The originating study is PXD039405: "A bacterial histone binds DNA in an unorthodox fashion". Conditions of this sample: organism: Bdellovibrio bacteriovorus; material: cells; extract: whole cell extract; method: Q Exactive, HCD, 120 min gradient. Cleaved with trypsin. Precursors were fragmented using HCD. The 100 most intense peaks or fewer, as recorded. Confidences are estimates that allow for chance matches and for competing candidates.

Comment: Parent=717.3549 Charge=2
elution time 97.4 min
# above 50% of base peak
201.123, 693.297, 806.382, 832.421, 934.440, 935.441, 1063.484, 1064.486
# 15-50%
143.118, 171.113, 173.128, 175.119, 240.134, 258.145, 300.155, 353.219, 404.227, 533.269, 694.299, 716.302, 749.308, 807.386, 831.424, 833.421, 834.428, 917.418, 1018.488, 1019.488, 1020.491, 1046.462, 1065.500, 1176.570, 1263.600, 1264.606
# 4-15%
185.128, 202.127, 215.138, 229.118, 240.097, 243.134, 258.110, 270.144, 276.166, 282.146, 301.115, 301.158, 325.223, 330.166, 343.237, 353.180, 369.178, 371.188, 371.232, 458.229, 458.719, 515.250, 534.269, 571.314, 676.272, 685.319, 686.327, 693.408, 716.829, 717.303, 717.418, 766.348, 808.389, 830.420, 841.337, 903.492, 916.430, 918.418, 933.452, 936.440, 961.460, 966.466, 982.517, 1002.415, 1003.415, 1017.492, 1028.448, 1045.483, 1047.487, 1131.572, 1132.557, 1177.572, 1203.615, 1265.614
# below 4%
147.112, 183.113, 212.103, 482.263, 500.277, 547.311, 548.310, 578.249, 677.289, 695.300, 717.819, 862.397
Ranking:
* GISLEQLC[Carbamidomethyl]EQTR (99%)
Mods: carbamidomethylation on C8; Formula: C58H100N18O22S; Share of listed intensity explained: 67%; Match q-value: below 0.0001; Protein match: Hydrolase TatD (B9G79_13410, A0A1Z3NAM4); Location: 233-244; Species: Bdellovibrio bacteriovorus; Observed mass: 1432.695 Da
Annotation: 143.118 is a2, 171.113 is b2, 173.128 is int IS-28, 175.119 is y1, 183.113 is int IS-18, 201.123 is int IS, 202.127 is int IS 13C, 215.138 is int LE-28, 240.097 is int EQ-18, 240.134 is b3-18, 243.134 is int LE, 258.110 is int EQ, 258.145 is b3, 276.166 is y2, 330.166 is int SLE, 343.237 is a4, 353.219 is b4-18, 371.232 is b4, 404.227 is y3, 458.719 is y7-18^2, 482.263 is b5-18, 500.277 is b5, 515.250 is y4-18, 533.269 is y4, 534.269 is y4 13C, 676.272 is y5-17, 693.297 is y5, 694.299 is y5 13C, 695.300 is y5 13C2, 806.382 is y6, 807.386 is y6 13C, 808.389 is y6 13C2, 916.430 is y7-18, 917.418 is y7-17, 918.418 is y7-17 13C, 934.440 is y7, 935.441 is y7 13C, 936.440 is y7 13C2, 1045.483 is y8-18, 1046.462 is y8-17, 1063.484 is y8, 1064.486 is y8 13C, 1176.570 is y9, 1177.572 is y9 13C, 1263.600 is y10, 1264.606 is y10 13C, 1265.614 is y10 13C2